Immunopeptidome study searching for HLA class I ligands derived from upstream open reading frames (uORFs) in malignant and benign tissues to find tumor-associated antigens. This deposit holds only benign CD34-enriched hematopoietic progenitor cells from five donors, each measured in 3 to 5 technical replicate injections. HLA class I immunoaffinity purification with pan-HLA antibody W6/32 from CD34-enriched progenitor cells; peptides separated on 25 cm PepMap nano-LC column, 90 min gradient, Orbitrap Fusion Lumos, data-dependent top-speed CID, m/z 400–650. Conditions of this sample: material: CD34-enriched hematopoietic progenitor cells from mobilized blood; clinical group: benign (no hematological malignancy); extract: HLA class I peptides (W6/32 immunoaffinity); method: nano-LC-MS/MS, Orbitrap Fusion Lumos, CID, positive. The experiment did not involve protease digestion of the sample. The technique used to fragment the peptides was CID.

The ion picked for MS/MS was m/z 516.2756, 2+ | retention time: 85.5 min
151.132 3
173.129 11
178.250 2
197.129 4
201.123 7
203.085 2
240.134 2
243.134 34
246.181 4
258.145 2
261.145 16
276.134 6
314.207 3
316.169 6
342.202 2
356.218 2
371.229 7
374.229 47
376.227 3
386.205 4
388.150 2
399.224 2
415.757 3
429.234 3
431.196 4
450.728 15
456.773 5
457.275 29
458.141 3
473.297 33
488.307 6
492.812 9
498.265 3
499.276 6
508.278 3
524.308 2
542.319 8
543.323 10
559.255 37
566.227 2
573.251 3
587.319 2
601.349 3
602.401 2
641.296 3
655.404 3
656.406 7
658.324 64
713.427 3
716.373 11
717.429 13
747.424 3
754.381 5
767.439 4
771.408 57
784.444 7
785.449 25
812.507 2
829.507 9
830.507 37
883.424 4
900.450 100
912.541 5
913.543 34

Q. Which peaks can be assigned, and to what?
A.
- y2 +EL, 261.145
- y3 +L, 374.229
- y4 +V, 473.297
- b2 +AM, 203.085
- b3 +I, 316.169
- b4 +D, 431.196
- b5 +Q, 559.255
- b6 +V, 658.324
- b7 +L, 771.408
- b8 +E, 900.450
- y2-H2O, 243.134
- y3-H2O, 356.218
- b6-NH3, 641.296
- b7-NH3, 754.381
- b8-NH3, 883.424
- int. VLE, 342.202

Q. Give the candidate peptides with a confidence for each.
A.
#1 AMIDQVLEL: 0.99

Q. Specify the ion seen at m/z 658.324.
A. You are looking at b6 at m/z 658.324, which corresponds to the first 6 residues (AMIDQV), charge 1+.